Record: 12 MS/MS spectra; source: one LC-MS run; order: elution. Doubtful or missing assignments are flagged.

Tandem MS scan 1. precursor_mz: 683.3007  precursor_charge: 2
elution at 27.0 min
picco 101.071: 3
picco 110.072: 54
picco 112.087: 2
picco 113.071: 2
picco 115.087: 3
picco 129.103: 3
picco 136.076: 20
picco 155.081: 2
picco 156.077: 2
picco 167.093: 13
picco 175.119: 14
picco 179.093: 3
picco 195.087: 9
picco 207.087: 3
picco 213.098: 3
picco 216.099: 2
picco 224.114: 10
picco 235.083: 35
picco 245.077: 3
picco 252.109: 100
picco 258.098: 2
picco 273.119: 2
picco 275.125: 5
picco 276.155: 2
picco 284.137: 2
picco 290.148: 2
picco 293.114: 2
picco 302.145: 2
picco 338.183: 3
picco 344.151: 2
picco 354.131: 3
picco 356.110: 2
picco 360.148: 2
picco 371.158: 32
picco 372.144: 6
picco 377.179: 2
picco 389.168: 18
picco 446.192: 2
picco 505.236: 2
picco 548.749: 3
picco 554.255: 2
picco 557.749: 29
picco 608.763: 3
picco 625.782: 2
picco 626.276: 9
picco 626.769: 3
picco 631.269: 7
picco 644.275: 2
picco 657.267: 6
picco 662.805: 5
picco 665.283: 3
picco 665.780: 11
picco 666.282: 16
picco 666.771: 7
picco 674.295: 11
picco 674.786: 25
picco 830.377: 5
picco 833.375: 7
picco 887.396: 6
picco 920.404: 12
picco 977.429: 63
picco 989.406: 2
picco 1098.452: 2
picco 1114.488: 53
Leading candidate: NHHGSAQEQSRD, probability 0.99
Cleavages seen: 8 of 11
Protein's organism: Homo sapiens
Cleavage: one end was not made by the enzyme
Residues the ladder does not order: A6-E8, R11-D12
Interpreted peaks:
* 101.07 = immonium Q
* 110.07 = immonium H
* 112.09 = immonium R-NH3
* 167.09 = HG-CO internal
* 195.09 = HG internal
* 216.10 = QS internal
* 224.11 = a2
* 235.08 = b2-NH3
* 252.11 = b2
* 273.12 = y2-NH3
* 275.13 = HH internal
* 290.15 = y2
* 360.15 = y3-NH3
* 371.16 = b3-H2O
* 372.14 = b3-NH3
* 377.18 = y3
* 389.17 = b3
* 446.19 = b4
* 505.24 = y4
* 548.75 = y10-H2O 2+
* 557.75 = y10 2+
* 626.28 = y11 2+
* 674.30 = p-H2O 2+
* 674.79 = p-NH3 2+
* 833.38 = y7
* 920.40 = y8
* 977.43 = y9
* 1114.49 = y10

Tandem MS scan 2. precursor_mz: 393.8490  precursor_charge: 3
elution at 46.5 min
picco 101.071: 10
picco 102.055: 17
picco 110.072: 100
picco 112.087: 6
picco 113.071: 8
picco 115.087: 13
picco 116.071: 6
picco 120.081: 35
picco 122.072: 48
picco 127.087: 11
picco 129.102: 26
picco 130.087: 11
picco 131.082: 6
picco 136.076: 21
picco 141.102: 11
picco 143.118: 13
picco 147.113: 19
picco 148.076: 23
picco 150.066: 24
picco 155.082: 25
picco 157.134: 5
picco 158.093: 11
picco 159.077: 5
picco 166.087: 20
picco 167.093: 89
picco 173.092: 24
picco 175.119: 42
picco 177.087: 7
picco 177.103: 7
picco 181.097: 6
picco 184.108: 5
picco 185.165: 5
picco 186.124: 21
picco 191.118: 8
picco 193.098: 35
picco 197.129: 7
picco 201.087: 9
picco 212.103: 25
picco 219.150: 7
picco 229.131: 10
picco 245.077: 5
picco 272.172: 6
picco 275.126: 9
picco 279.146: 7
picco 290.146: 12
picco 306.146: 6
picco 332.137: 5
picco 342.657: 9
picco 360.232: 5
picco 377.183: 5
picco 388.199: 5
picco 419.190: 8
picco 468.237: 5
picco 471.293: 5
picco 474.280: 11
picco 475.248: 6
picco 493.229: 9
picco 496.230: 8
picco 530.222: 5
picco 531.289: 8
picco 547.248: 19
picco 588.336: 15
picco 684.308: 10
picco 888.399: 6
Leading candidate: (+57.02)-HPGFHQEDR, probability 0.70; alternatively H(+57.02)PGFHQEDR, probability 0.20
Protein's organism: Homo sapiens
Interpreted peaks for the leading candidate:
* 101.07 = immonium Q
* 102.06 = immonium E
* 110.07 = immonium H
* 112.09 = immonium R-NH3
* 120.08 = immonium F
* 158.09 = y1-NH3
* 167.09 = a1
* 175.12 = y1
* 290.15 = y2
* 342.66 = y5 2+
* 419.19 = y3
* 468.24 = a4
* 493.23 = y8 2+
* 496.23 = b4
* 530.22 = y4-NH3
* 547.25 = y4
* 684.31 = y5
* 888.40 = y7

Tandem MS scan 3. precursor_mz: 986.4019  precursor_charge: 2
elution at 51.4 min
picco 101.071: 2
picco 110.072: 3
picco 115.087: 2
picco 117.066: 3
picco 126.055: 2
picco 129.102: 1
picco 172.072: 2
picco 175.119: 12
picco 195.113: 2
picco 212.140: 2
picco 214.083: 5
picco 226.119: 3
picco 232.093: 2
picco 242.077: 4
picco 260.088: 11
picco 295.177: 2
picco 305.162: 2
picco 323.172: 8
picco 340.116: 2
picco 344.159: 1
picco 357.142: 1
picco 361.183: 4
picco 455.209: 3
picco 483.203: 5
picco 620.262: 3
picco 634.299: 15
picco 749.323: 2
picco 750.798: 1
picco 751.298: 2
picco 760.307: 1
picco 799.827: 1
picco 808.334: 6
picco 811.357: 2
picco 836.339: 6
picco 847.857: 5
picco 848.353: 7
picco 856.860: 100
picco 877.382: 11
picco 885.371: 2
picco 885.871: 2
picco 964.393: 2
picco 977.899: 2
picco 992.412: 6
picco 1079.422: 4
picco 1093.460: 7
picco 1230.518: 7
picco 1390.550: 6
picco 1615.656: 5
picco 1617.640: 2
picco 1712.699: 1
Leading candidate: (+57.02)-SDPPQC(+57.02)HTDQDC(+57.02)LGER, probability 0.70
Interpreted peaks:
* 101.07 = immonium Q
* 110.07 = immonium H
* 117.07 = a1
* 175.12 = y1
* 195.11 = PP internal
* 226.12 = PQ internal
* 232.09 = a2
* 242.08 = b2-H2O
* 260.09 = b2
* 323.17 = PPQ internal
* 344.16 = y3-NH3
* 357.14 = b3
* 361.18 = y3
* 483.20 = PPQC(+57.02) internal
* 620.26 = PPQC(+57.02)H internal
* 634.30 = y5
* 749.32 = y6
* 750.80 = y12-H2O 2+
* 751.30 = y12-NH3 2+
* 799.83 = y13-NH3 2+
* 808.33 = y13 2+
* 847.86 = y14-H2O 2+
* 848.35 = y14-NH3 2+
* 856.86 = y14 2+
* 877.38 = y7
* 992.41 = y8
* 1093.46 = y9
* 1230.52 = y10
* 1390.55 = y11
* 1615.66 = y13
* 1712.70 = y14

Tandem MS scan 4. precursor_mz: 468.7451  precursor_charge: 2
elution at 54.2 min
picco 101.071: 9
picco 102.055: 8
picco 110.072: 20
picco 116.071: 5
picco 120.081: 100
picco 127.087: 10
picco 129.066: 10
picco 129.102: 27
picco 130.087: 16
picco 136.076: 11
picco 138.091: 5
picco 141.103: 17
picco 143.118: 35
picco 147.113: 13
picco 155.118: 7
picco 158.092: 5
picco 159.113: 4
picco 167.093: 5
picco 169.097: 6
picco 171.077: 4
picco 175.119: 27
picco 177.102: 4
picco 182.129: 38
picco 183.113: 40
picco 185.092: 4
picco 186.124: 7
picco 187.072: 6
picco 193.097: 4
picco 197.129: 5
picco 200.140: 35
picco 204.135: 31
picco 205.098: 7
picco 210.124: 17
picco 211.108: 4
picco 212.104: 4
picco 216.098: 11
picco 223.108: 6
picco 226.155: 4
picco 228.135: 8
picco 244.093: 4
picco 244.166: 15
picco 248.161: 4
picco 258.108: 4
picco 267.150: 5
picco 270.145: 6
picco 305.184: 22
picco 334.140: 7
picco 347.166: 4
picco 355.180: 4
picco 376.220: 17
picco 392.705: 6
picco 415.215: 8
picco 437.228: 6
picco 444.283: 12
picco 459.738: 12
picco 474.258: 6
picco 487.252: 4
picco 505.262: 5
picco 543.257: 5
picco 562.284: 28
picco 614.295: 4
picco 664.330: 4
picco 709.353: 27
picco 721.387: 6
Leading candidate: none found

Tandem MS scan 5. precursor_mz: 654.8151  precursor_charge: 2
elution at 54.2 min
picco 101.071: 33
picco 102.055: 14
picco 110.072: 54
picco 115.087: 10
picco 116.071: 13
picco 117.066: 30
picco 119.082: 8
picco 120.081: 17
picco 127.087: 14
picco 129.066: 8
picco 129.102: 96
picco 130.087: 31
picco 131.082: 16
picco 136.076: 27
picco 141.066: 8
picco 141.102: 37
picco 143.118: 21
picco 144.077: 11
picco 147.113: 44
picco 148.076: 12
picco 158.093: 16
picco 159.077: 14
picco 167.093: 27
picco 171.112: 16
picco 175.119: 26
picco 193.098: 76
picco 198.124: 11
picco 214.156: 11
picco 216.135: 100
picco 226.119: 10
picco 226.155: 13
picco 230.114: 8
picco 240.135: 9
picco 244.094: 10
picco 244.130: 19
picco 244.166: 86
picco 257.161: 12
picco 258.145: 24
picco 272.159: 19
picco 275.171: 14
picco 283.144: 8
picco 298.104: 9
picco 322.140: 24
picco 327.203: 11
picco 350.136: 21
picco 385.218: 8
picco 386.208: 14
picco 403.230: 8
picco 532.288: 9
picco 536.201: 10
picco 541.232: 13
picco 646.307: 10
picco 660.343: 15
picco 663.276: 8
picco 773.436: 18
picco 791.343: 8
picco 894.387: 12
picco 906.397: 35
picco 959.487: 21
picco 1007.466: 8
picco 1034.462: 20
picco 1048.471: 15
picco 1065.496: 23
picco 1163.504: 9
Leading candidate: (+57.02)-SVEDRFDQQK, probability 0.40
Interpreted peaks:
* 101.07 = immonium Q
* 102.06 = immonium E
* 117.07 = a1
* 120.08 = immonium F
* 129.10 = y1-H2O
* 130.09 = y1-NH3
* 147.11 = y1
* 216.14 = a2
* 226.12 = b2-H2O
* 244.13 = b2
* 257.16 = y2-H2O
* 258.15 = y2-NH3
* 275.17 = y2
* 385.22 = y3-H2O
* 386.21 = y3-NH3
* 403.23 = y3
* 646.31 = p-NH3 2+
* 906.40 = b7
* 1034.46 = b8
* 1048.47 = y8-NH3
* 1065.50 = y8

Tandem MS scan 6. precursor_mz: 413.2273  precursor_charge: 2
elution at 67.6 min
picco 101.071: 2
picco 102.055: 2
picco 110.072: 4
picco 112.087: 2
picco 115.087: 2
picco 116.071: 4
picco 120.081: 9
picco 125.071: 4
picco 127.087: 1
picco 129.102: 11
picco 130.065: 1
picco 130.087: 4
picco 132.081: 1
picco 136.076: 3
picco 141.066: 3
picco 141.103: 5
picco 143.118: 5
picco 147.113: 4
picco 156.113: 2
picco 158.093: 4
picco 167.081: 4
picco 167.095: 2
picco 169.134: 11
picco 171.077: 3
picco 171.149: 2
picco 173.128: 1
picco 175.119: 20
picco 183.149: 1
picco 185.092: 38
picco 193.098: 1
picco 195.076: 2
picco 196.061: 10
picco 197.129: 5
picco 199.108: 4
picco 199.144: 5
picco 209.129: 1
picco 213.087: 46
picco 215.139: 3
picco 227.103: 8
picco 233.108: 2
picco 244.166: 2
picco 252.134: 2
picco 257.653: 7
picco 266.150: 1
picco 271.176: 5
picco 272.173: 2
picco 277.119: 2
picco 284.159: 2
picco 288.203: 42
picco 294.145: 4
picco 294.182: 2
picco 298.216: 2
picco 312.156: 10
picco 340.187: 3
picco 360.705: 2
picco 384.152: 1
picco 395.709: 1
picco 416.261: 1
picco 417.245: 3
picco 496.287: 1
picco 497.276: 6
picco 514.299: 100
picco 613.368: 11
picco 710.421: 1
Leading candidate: DPVPEIR, probability 0.99
Cleavages seen: 6 of 6
Protein's organism: Homo sapiens
Cleavage: one end was not made by the enzyme
Residues the ladder does not order: none
Interpreted peaks:
* 102.06 = immonium E
* 112.09 = immonium R-NH3
* 158.09 = y1-NH3
* 169.13 = PV-CO internal
* 175.12 = y1
* 185.09 = a2
* 195.08 = b2-H2O
* 197.13 = PV internal
* 199.11 = PE-CO internal
* 213.09 = b2
* 227.10 = PE internal
* 257.65 = y4 2+
* 271.18 = y2-NH3
* 284.16 = a3
* 288.20 = y2
* 294.15 = b3-H2O
* 294.18 = PVP internal
* 312.16 = b3
* 340.19 = PEI internal
* 417.25 = y3
* 496.29 = y4-H2O
* 497.28 = y4-NH3
* 514.30 = y4
* 613.37 = y5
* 710.42 = y6

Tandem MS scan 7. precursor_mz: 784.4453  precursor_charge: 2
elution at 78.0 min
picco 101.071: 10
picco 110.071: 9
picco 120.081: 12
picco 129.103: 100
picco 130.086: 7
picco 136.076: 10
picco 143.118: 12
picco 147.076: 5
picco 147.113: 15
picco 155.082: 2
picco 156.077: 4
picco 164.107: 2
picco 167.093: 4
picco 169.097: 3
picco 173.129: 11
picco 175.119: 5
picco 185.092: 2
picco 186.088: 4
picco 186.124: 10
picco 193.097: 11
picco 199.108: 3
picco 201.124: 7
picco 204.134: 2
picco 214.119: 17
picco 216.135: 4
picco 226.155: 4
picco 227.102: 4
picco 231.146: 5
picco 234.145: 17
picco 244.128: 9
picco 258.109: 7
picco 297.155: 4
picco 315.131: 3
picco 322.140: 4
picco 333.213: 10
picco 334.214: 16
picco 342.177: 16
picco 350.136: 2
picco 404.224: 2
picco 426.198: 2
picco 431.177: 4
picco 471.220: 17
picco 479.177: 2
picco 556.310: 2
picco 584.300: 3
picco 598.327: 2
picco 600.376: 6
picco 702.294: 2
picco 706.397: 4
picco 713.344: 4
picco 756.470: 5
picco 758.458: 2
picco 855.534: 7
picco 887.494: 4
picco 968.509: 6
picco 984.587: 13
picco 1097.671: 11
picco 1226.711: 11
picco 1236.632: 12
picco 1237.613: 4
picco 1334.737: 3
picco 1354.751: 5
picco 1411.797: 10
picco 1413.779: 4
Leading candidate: (+57.02)-VGQEIEVRPGIVSK, probability 0.90
Cleavages seen: 11 of 13
Protein's organism: Homo sapiens
Residues the ladder does not order: P9-I11
Interpreted peaks:
* 101.07 = immonium Q
* 129.10 = a1
* 130.09 = y1-NH3
* 147.11 = y1
* 155.08 = PG internal
* 186.09 = GQ internal
* 186.12 = a2
* 214.12 = b2
* 216.14 = y2-H2O
* 234.15 = y2
* 258.11 = QE internal
* 315.13 = GQE internal
* 333.21 = y3
* 342.18 = b3
* 471.22 = b4
* 556.31 = a5
* 584.30 = b5
* 600.38 = y6
* 706.40 = y13 2+
* 713.34 = b6
* 756.47 = y7
* 855.53 = y8
* 968.51 = b8
* 984.59 = y9
* 1097.67 = y10
* 1226.71 = y11
* 1334.74 = b12
* 1354.75 = y12
* 1411.80 = y13

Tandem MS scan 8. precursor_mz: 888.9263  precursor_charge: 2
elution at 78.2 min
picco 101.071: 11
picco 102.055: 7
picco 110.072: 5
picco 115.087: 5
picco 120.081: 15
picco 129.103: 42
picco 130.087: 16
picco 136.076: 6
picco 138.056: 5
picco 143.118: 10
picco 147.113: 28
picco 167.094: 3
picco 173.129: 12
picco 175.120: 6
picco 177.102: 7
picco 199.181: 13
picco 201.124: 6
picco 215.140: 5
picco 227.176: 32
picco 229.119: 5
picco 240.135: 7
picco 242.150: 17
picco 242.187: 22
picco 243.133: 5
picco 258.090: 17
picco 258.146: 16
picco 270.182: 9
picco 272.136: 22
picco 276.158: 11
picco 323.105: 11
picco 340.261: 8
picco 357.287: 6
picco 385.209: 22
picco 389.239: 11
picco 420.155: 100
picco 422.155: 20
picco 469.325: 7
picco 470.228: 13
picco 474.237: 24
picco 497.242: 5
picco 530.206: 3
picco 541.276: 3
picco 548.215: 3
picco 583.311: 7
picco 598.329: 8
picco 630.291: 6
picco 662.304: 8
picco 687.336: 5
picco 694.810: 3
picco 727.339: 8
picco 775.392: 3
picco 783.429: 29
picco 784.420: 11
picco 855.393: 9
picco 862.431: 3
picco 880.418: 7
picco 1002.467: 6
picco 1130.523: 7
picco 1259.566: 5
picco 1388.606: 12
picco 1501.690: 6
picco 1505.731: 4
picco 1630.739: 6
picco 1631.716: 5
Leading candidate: RDPTAE(+57.02)QFQEELEK, probability 0.90
Cleavages seen: 11 of 13
Protein's organism: Homo sapiens
Residues the ladder does not order: R1-D2, P3-T4
Interpreted peaks:
* 101.07 = immonium Q
* 102.06 = immonium E
* 120.08 = immonium F
* 129.10 = y1-H2O
* 130.09 = y1-NH3
* 147.11 = y1
* 258.15 = y2-H2O
* 272.14 = b2
* 276.16 = y2
* 389.24 = y3
* 470.23 = b4
* 541.28 = b5
* 630.29 = b10 2+
* 694.81 = b11 2+
* 727.34 = b6
* 775.39 = y6
* 855.39 = b7
* 880.42 = p-NH3 2+
* 1002.47 = b8
* 1130.52 = b9
* 1259.57 = b10
* 1388.61 = b11
* 1501.69 = b12
* 1505.73 = y12
* 1630.74 = b13

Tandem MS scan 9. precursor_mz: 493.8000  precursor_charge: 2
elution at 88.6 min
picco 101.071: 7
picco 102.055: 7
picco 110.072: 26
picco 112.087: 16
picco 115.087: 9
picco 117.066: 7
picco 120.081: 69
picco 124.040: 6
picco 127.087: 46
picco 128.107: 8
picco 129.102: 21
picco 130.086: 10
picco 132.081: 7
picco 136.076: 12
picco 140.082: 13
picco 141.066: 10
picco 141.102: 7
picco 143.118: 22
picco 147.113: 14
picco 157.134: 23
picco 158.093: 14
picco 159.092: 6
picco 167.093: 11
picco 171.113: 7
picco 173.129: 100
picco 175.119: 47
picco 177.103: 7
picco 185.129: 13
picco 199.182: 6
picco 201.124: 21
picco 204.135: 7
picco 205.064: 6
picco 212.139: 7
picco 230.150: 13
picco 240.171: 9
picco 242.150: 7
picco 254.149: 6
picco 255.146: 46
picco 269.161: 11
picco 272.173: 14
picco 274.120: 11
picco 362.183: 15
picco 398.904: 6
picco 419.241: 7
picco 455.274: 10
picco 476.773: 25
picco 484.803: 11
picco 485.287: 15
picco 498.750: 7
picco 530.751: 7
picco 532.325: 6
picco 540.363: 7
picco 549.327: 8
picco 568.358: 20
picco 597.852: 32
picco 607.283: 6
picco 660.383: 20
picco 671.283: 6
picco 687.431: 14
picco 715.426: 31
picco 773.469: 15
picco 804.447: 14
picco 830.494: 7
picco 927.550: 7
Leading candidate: (+57.02)-RLQLFPR, probability 0.65
Interpreted peaks:
* 101.07 = immonium Q
* 112.09 = immonium R-NH3
* 120.08 = immonium F
* 158.09 = y1-NH3
* 175.12 = y1
* 255.15 = y2-NH3
* 272.17 = y2
* 419.24 = y3
* 455.27 = b3
* 485.29 = p-NH3 2+
* 532.33 = y4
* 540.36 = a4
* 568.36 = b4
* 660.38 = y5
* 687.43 = a5
* 715.43 = b5
* 773.47 = y6

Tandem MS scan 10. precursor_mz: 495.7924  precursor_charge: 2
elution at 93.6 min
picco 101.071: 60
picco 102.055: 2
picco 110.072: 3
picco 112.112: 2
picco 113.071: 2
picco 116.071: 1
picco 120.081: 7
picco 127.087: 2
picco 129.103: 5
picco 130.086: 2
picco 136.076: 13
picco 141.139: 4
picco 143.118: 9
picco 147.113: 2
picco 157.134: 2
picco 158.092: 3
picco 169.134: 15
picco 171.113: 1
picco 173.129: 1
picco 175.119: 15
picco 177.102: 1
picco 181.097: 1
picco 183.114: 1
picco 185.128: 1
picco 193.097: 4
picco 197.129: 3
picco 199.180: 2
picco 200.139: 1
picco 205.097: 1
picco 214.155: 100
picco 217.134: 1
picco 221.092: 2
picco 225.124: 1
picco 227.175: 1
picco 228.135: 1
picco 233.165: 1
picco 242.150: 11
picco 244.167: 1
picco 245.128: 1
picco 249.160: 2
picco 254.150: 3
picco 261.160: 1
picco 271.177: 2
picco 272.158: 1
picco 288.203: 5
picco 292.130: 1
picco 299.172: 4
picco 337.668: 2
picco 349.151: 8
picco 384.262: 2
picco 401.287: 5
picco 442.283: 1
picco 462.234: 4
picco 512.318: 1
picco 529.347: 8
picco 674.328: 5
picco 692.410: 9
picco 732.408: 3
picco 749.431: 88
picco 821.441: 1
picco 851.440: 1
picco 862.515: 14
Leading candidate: (+57.02)-ALGYQLLR, probability 0.85
Cleavages seen: 7 of 7
Protein's organism: Homo sapiens
Residues the ladder does not order: none
Interpreted peaks:
* 101.07 = a1
* 136.08 = immonium Y
* 143.12 = LG-CO internal
* 158.09 = y1-NH3
* 171.11 = LG internal
* 175.12 = y1
* 193.10 = GY-CO internal
* 199.18 = LL-CO internal
* 214.16 = a2
* 221.09 = GY internal
* 227.18 = LL internal
* 242.15 = b2
* 271.18 = a3
* 288.20 = y2
* 292.13 = YQ internal
* 299.17 = b3
* 349.15 = GYQ internal
* 384.26 = y3-NH3
* 401.29 = y3
* 462.23 = b4
* 512.32 = y4-NH3
* 529.35 = y4
* 692.41 = y5
* 732.41 = y6-NH3
* 749.43 = y6
* 862.52 = y7

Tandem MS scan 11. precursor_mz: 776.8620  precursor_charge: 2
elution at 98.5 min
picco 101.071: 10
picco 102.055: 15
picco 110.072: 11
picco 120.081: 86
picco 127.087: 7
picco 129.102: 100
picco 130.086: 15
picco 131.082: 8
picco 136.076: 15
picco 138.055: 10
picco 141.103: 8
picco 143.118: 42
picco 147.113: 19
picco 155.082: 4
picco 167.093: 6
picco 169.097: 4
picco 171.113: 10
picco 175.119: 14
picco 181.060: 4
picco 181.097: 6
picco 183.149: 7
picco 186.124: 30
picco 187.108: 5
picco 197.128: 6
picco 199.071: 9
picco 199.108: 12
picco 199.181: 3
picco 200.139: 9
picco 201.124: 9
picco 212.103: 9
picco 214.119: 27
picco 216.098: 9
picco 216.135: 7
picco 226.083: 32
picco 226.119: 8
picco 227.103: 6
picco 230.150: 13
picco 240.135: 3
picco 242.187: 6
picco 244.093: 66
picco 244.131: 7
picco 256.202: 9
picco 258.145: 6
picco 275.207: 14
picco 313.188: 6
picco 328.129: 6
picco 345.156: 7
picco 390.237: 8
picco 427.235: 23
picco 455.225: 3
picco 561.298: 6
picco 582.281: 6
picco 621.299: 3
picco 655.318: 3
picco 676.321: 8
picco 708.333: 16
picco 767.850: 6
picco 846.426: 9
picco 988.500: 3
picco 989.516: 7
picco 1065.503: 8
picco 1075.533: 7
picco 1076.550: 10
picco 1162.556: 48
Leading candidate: ENFPN(-17.03)FLSAC(+57.02)DKK, probability 0.70
Interpreted peaks:
* 102.06 = a1
* 120.08 = immonium F
* 129.10 = y1-H2O
* 130.09 = y1-NH3
* 147.11 = y1
* 216.10 = a2
* 226.08 = b2-H2O
* 244.09 = b2
* 275.21 = y2
* 390.24 = y3
* 455.23 = PN(-17.03)FL internal
* 621.30 = y5
* 655.32 = y11 2+
* 708.33 = y6
* 767.85 = p-H2O 2+
* 1065.50 = y9
* 1162.56 = y10

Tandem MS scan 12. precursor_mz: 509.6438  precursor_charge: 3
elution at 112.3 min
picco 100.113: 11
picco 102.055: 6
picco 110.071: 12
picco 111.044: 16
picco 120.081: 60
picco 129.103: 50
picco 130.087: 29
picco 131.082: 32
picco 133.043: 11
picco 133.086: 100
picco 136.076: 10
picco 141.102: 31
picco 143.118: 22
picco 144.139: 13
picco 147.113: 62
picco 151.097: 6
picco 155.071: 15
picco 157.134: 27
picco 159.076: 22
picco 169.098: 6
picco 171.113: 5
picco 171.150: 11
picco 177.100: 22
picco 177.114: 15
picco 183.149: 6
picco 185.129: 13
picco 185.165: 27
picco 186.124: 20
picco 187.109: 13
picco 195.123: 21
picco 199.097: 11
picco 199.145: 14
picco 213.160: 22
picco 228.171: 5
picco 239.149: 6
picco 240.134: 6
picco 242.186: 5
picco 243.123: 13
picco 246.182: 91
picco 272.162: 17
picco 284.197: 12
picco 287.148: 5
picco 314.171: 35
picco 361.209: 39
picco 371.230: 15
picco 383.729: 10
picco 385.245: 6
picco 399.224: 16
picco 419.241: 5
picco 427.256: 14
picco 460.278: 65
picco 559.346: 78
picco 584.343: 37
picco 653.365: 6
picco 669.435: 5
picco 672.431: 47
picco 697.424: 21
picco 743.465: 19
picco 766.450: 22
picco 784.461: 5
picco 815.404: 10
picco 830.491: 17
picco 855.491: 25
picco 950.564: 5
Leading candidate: (+57.02)-KLVEGLSALVVDVK, probability 0.65; alternatively KLVE(+57.02)GLSALVVDVK, probability 0.05
Interpreted peaks for the leading candidate:
* 102.06 = immonium E
* 129.10 = y1-H2O
* 130.09 = y1-NH3
* 131.08 = SA-CO internal
* 141.10 = b2-H2O 2+
* 143.12 = GL-CO internal
* 147.11 = y1
* 157.13 = AL-CO internal
* 159.08 = SA internal
* 171.11 = GL internal
* 171.15 = VV-CO internal
* 185.13 = AL internal
* 185.17 = LV-CO internal
* 186.12 = b1
* 199.15 = VV internal
* 213.16 = LV internal
* 228.17 = y2-H2O
* 246.18 = y2
* 272.16 = LSA internal
* 284.20 = ALV internal
* 314.17 = VVD internal
* 361.21 = y3
* 371.23 = SALV internal
* 383.73 = b7-H2O 2+
* 385.25 = LSAL internal
* 399.22 = LVEG internal
* 419.24 = b8-H2O 2+
* 427.26 = LVVD internal
* 460.28 = y4
* 559.35 = y5
* 584.34 = b5
* 669.44 = a6
* 672.43 = y6
* 697.42 = b6
* 743.47 = y7
* 766.45 = b7-H2O
* 784.46 = b7
* 830.49 = y8
* 855.49 = b8
* 950.56 = b9-H2O

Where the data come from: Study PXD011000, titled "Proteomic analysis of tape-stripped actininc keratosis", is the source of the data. This one is from Homo sapiens. The study evaluates tape stripping of the stratum corneum as a non-invasive way to profile the skin proteome in actinic keratosis. Tape strips from lesional and normal skin of five patients were analysed by label-free LC-MS/MS, each in two technical replicate injections. The sample: material: skin stratum corneum (tape strip); clinical group: actinic keratosis lesion. Proteolytic enzyme: trypsin. The peptide ions were fragmented by HCD; the mass spectrometer was Q Exactive.